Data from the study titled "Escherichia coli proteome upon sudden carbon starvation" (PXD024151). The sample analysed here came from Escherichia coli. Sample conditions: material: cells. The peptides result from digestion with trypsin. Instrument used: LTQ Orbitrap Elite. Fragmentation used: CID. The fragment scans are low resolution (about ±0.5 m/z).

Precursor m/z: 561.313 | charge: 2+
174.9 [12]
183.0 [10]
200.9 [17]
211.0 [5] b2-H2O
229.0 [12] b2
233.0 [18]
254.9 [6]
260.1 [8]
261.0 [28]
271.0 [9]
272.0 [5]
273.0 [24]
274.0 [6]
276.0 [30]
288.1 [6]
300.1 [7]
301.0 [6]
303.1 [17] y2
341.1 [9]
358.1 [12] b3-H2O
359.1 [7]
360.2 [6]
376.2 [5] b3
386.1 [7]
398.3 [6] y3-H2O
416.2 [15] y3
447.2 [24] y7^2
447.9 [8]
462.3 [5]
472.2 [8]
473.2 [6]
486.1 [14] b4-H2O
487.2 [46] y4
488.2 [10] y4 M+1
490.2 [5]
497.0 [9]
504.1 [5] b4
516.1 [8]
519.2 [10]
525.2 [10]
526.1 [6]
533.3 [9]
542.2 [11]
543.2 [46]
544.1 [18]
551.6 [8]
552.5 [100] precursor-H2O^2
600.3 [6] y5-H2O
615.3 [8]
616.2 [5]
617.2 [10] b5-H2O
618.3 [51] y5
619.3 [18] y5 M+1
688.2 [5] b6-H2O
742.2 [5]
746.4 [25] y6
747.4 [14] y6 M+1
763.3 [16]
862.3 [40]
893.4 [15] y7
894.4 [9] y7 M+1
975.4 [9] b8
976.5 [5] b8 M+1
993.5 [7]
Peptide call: EVFQMALRK, near certain, 99%
Modifications: none; Chemical formula: C50H84N14O13S; Theoretical neutral mass: 1120.6063 Da; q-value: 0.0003; Neutral mass: 1120.611 Da; Residues whose order the peaks leave open: E1-V2